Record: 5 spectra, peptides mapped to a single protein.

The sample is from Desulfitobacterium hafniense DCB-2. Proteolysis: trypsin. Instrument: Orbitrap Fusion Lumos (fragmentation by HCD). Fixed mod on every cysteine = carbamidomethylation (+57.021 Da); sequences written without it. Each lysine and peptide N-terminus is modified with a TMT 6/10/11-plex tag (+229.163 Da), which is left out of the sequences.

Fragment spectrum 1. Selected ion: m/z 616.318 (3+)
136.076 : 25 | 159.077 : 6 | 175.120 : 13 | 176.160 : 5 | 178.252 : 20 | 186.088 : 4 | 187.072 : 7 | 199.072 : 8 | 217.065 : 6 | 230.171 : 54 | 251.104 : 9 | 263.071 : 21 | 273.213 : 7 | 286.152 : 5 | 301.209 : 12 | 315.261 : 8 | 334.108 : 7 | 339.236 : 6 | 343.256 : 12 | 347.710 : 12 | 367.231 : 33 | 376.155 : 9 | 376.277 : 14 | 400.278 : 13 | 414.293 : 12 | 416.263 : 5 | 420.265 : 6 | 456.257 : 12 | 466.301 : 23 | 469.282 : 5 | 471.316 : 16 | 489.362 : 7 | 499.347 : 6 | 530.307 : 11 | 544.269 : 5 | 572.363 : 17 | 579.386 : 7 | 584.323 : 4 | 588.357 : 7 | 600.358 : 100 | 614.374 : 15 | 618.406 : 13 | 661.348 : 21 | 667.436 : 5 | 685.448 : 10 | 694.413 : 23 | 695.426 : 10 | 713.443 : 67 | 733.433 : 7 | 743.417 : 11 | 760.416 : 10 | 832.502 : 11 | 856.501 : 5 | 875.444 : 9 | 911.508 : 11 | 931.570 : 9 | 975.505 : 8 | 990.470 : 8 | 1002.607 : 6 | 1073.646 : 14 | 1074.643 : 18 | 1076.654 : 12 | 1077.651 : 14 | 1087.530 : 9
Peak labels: {"175.120": "y1 +R", "416.263": "y3 +LQ", "530.307": "y4 +N", "661.348": "y5 +M", "760.416": "y6 +V", "875.444": "y7 +D", "990.470": "y8 +D", "367.231": "b1 +H", "466.301": "b2 +V", "579.386": "b3 +L", "694.413": "b4 +D", "347.710": "b4 2+", "1087.530": "b7 +YDD", "544.269": "b7 2+", "286.152": "y2-NH3", "339.236": "a1", "136.076": "imm. Y", "230.171": "cleaved tag"}
Likeliest peptide: HVLDYDDVMNLQR
Probability correct: 99%

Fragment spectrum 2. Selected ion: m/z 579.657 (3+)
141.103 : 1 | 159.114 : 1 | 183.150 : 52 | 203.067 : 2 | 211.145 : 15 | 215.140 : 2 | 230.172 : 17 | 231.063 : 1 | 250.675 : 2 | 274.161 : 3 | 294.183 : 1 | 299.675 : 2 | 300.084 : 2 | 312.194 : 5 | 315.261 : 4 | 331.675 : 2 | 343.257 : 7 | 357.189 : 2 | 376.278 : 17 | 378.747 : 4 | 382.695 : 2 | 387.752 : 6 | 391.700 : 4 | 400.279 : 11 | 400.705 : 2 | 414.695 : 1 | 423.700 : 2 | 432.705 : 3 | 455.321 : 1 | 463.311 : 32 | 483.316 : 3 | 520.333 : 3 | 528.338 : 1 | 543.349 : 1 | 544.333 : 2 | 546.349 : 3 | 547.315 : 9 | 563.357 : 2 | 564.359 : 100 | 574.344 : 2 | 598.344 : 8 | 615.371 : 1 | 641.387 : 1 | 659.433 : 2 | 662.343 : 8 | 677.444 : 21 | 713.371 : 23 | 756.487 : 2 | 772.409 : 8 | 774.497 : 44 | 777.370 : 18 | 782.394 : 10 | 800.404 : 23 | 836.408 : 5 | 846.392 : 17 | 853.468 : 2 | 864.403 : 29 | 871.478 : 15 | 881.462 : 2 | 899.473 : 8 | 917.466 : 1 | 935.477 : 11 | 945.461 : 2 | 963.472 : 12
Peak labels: {"376.278": "y1 +K", "463.311": "y2 +S", "564.359": "y3 +T", "677.444": "y4 +I", "774.497": "y5 +P", "387.752": "y5 2+", "343.257": "b1 +L", "400.279": "b2 +G", "547.315": "b3 +M(ox)", "662.343": "b4 +D", "777.370": "b5 +D", "864.403": "b6 +S", "963.472": "b7 +V", "546.349": "y3-H2O", "659.433": "y4-H2O", "756.487": "y5-H2O", "378.747": "y5-H2O 2+", "483.316": "b3-CH4SO", "598.344": "b4-CH4SO", "713.371": "b5-CH4SO", "800.404": "b6-CH4SO", "846.392": "b6-H2O", "899.473": "b7-CH4SO", "945.461": "b7-H2O", "315.261": "a1", "836.408": "a6", "935.477": "a7", "183.150": "int. PI-CO", "203.067": "int. DS", "211.145": "int. PI", "215.140": "int. IT", "231.063": "int. DD", "294.183": "int. PIT-H2O", "312.194": "int. PIT", "230.172": "cleaved tag"}
Likeliest peptide: LGM(ox)DDSVPITSK
Probability correct: 99%

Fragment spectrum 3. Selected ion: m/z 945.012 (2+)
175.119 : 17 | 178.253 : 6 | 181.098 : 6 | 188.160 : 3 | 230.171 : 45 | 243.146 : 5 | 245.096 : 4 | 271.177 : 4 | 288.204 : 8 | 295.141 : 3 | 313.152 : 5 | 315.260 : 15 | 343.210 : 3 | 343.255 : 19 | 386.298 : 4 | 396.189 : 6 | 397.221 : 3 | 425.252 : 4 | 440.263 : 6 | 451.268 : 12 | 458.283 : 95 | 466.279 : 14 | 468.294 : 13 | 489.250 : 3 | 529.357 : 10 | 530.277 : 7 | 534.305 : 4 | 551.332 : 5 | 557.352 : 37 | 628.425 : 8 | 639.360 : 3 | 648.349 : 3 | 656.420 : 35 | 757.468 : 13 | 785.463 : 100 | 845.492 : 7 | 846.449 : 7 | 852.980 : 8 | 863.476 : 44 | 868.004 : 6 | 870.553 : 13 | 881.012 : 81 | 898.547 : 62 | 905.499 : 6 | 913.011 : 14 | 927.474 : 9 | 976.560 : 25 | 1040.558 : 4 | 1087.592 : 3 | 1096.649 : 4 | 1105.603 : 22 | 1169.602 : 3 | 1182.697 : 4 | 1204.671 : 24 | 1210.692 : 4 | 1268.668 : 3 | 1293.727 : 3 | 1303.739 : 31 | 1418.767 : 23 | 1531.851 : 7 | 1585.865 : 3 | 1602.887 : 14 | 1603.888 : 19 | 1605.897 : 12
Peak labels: {"175.119": "y1 +R", "288.204": "y2 +I", "343.255": "b1 +L", "458.283": "b2 +D", "557.352": "b3 +V", "656.420": "b4 +V", "785.463": "b5 +E", "898.547": "b6 +I", "1096.649": "b8 +PT", "1210.692": "b9 +N", "271.177": "y2-NH3", "468.294": "y4-CH4SO", "927.474": "y8-CH4SO", "1040.558": "y9-CH4SO", "1169.602": "y10-CH4SO", "1268.668": "y11-CH4SO", "1293.727": "b10-CH4SO", "315.260": "a1", "529.357": "a3", "628.425": "a4", "757.468": "a5", "870.553": "a6", "1182.697": "a9", "913.011": "prec-CH4SO 2+", "245.096": "int. M(ox)P", "295.141": "int. PTN-H2O", "313.152": "int. PTN", "230.171": "cleaved tag"}
Likeliest peptide: LDVVEIPTNM(ox)PM(ox)IR
Probability correct: 99%

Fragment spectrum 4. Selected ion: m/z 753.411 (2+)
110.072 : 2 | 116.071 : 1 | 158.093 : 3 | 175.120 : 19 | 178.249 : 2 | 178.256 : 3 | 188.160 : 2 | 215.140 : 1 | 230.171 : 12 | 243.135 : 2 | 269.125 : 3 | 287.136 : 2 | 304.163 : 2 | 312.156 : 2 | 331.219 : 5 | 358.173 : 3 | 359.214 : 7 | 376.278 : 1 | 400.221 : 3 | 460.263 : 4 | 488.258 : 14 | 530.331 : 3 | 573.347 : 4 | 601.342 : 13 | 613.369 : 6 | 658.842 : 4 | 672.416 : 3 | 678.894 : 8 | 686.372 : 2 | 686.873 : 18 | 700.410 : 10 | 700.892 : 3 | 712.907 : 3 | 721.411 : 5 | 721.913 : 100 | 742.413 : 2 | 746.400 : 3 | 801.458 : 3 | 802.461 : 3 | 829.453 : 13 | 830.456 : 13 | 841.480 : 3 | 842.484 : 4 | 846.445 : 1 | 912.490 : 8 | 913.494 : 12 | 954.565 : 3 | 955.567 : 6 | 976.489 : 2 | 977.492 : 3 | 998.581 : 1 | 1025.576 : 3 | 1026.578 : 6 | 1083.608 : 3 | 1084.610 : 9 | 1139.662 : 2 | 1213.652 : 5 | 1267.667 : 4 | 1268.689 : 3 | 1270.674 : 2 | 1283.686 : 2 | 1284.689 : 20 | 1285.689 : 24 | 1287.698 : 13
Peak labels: {"175.120": "y1 +R", "304.163": "y2 +E", "530.331": "y4 +LL", "359.214": "b1 +E", "488.258": "b2 +E", "601.342": "b3 +I", "700.410": "b4 +V", "829.453": "b5 +E", "976.489": "b6 +M(ox)", "158.093": "y1-NH3", "287.136": "y2-NH3", "400.221": "y3-NH3", "613.369": "y5-CH4SO", "742.413": "y6-CH4SO", "841.480": "y7-CH4SO", "954.565": "y8-CH4SO", "1083.608": "y9-CH4SO", "912.490": "b6-CH4SO", "1025.576": "b7-CH4SO", "331.219": "a1", "460.263": "a2", "573.347": "a3", "672.416": "a4", "801.458": "a5", "721.411": "prec-CH4SO 2+", "230.171": "cleaved tag", "802.461": "a5 iso1", "830.456": "b5 iso1"}
Likeliest peptide: EEIVEM(ox)LLER
Probability correct: 99%

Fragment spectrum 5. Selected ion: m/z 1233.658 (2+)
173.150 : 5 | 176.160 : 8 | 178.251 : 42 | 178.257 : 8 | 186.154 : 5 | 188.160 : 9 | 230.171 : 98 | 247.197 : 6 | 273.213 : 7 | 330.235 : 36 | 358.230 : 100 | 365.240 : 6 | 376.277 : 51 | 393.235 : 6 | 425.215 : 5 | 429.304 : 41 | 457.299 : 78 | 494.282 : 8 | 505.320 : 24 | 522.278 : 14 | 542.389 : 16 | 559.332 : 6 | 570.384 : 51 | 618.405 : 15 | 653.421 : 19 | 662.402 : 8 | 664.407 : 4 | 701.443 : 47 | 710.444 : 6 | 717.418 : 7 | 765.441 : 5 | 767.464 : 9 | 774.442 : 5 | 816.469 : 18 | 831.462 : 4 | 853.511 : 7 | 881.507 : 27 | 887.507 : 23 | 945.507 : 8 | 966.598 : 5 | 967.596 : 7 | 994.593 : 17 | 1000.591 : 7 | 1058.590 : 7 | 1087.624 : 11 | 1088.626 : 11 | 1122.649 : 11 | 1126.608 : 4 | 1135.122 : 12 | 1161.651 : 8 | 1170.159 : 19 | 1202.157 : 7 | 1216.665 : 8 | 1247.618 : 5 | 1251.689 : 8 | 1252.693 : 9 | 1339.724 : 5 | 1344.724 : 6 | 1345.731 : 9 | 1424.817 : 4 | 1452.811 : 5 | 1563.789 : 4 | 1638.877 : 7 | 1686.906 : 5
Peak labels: {"376.277": "y1 +K", "505.320": "y2 +E", "618.405": "y3 +L", "765.441": "y4 +M(ox)", "358.230": "b1 +Q", "457.299": "b2 +V", "570.384": "b3 +L", "717.418": "b4 +M(ox)", "774.442": "b5 +G", "831.462": "b6 +G", "945.507": "b7 +N", "1058.590": "b8 +I", "701.443": "y4-CH4SO", "816.469": "y5-CH4SO", "887.507": "y6-CH4SO", "1000.591": "y7-CH4SO", "1087.624": "y8-CH4SO", "1216.665": "y9-CH4SO", "1344.724": "y10-CH4SO", "653.421": "b4-CH4SO", "710.444": "b5-CH4SO", "767.464": "b6-CH4SO", "881.507": "b7-CH4SO", "994.593": "b8-CH4SO", "1122.649": "b9-CH4SO", "1251.689": "b10-CH4SO", "330.235": "a1", "429.304": "a2", "542.389": "a3", "230.171": "cleaved tag", "1088.626": "y8-CH4SO iso1", "1252.693": "b10-CH4SO iso1", "1345.731": "y10-CH4SO iso1"}
Likeliest peptide: QVLM(ox)GGNIQESIADM(ox)LEK
Probability correct: 99%

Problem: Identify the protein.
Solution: Protein translocase subunit SecA (secA, Q24MT3).

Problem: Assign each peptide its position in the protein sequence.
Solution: LDVVEIPTNMPMIR (386-399), LGMDDSVPITSK (560-571), HVLDYDDVMNLQR (594-606), QVLMGGNIQESIADMLEK (615-632), EEIVEMLLER (681-690).

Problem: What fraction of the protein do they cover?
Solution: Out of 834 residues, 67; that is 8%.